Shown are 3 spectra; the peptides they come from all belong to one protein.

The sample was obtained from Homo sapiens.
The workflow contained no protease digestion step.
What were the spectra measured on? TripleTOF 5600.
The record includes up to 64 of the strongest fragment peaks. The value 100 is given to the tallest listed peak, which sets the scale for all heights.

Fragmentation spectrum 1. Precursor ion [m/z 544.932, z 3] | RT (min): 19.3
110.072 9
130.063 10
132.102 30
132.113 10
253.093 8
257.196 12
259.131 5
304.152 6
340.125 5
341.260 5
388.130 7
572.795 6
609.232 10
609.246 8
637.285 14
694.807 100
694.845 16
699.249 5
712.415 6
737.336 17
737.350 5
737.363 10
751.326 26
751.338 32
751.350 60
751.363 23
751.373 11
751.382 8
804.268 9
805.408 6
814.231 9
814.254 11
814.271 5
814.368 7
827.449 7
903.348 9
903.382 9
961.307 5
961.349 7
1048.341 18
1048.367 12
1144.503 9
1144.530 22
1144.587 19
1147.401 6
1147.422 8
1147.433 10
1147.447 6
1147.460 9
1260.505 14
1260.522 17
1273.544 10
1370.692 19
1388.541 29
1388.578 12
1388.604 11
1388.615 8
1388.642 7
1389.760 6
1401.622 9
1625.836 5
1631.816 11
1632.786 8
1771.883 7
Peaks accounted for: immonium H (110.072); y1 (132.102); b3 (341.260); b11++ (637.285); b12++ (694.807); b6 (712.415); b13++ (751.338); b7 (827.449); y8-H2O (903.348); b10 (1144.530); b12 (1388.604); parent (1632.786)
Best candidate: KLVSFHDDSDEDLL
Certainty: almost certain

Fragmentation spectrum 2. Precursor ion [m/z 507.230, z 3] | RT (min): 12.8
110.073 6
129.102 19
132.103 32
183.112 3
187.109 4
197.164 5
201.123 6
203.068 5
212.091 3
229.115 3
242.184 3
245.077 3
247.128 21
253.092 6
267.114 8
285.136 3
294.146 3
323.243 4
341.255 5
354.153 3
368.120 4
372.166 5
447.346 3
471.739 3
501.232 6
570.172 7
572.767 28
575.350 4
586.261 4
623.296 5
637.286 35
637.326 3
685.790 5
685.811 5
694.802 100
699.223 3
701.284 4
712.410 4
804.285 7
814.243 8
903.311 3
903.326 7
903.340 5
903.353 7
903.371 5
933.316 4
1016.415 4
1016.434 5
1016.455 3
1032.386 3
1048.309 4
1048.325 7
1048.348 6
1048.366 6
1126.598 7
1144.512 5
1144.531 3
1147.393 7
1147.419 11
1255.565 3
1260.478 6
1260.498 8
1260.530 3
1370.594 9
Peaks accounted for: immonium H (110.073); y1 (132.103); int(VS) (187.109); int(DS) (203.068); y2-H2O (229.115); b2 (242.184); int(DE) (245.077); y2 (247.128); int(HD) (253.092); int(FH) (285.136); b3-H2O (323.243); b3 (341.255); int(SFH-H2O) (354.153); int(HDD) (368.120); int(SFH) (372.166); b8++ (471.739); parent-H2O+++ (501.232); b10++ (572.767); b5 (575.350); b11++ (637.286); b12-H2O++ (685.790); b12++ (694.802); b6 (712.410); b10 (1144.531); b11-H2O (1255.565); y11-H2O (1260.498); b12-H2O (1370.594)
Best candidate: KLVSFHDDSDEDL
Certainty: almost certain

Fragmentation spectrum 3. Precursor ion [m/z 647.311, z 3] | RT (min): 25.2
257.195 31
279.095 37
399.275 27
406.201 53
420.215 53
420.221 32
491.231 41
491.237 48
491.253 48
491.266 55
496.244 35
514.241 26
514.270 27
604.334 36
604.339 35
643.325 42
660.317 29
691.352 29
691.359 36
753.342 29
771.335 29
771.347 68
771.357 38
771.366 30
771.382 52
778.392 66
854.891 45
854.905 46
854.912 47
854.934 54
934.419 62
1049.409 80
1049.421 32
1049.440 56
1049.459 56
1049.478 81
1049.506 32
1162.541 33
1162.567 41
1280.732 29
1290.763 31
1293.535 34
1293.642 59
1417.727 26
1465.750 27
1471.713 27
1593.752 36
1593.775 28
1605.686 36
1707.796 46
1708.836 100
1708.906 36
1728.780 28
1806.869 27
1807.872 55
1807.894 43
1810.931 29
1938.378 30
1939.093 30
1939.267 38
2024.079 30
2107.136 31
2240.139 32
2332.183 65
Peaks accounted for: y4 (420.215); y5 (491.253); b5-H2O (496.244); b5 (514.241); y6 (604.334); y7 (691.359); b7-H2O (753.342); b7 (771.347); y8 (778.392); b8 (934.419); b9 (1049.440); b10 (1162.541); y17-H2O (1806.869); y17-NH3 (1807.872)
Best candidate: DPSTLEQYDLSSLAKSEG
Certainty: almost certain

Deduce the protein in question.
Cation-independent mannose-6-phosphate receptor (IGF2R, P11717).